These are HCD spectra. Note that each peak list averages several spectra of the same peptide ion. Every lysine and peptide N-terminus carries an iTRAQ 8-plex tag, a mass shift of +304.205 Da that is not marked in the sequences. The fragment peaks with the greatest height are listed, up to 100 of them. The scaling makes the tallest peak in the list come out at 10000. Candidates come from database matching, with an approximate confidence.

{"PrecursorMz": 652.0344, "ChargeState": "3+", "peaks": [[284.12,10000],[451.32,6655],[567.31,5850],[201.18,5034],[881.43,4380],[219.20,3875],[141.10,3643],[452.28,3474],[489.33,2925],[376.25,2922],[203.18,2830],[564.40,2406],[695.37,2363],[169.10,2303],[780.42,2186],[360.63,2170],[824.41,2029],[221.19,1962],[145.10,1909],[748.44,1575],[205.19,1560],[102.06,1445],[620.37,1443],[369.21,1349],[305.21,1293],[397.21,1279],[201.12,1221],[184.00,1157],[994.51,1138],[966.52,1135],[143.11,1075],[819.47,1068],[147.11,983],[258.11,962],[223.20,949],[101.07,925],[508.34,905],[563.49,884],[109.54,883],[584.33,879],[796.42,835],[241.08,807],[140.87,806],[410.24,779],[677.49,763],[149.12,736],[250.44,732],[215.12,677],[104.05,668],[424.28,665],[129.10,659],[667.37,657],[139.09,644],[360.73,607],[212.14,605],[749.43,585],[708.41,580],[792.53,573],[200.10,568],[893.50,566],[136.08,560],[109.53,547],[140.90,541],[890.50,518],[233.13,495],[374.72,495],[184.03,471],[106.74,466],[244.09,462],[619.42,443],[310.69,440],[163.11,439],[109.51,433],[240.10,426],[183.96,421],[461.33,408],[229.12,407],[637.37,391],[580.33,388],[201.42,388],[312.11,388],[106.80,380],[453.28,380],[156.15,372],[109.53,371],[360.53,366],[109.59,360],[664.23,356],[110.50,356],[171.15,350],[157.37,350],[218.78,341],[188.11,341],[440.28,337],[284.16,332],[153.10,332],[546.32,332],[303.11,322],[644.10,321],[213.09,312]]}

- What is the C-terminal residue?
  Lysine (K)

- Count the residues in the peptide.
  Residues: 13.

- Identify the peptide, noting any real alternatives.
  AIMQAAQEVAEGK - 0.99

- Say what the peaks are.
  101.07 [immonium Q] | 102.06 [immonium E] | 104.05 [immonium M] | 305.21 [tag ion] | 376.25 [b1] | 451.32 [y1] | 461.33 [a2] | 489.33 [b2] | 508.34 [y2] | 620.37 [b3] | 637.37 [y3] | 708.41 [y4] | 748.44 [b4] | 749.43 [b4 13C] | 819.47 [b5] | 890.50 [b6]

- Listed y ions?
  y1, y2, y3 and y4.

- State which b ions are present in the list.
  b1, b2, b3, b4, b5 and b6.

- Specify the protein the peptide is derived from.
  Fumarate hydratase 1, mitochondrial (FUM1, P93033), residues 101 to 113.